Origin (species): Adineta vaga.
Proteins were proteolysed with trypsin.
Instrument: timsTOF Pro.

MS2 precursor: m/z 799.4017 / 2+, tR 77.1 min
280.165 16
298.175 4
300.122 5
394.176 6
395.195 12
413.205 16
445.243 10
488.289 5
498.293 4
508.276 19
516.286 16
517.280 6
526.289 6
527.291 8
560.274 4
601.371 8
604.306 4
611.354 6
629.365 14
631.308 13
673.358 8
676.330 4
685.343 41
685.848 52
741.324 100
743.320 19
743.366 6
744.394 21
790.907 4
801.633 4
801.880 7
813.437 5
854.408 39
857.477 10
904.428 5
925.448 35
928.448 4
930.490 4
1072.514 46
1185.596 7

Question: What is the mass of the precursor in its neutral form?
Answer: The value is 1596.789 Da, the product of (m/z − 1.00728) and 2.

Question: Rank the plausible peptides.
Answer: IDPSIFALPSYC(+57.02)SK
Match probability: 99%

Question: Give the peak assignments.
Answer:
- 394.176: y3
- 741.324: y6
- 854.408: y7
- 925.448: y8
- 1072.514: y9
- 1185.596: y10
- 685.343: y12++
- 413.205: b4
- 526.289: b5
- 673.358: b6
- 744.394: b7
- 857.477: b8
- 395.195: b4-H2O
- 508.276: b5-H2O
- 298.175: a3
- 498.293: a5
- 445.243: internal PSIF
- 516.286: internal PSIFA
- 629.365: internal PSIFAL
- 685.848: y12++ isotope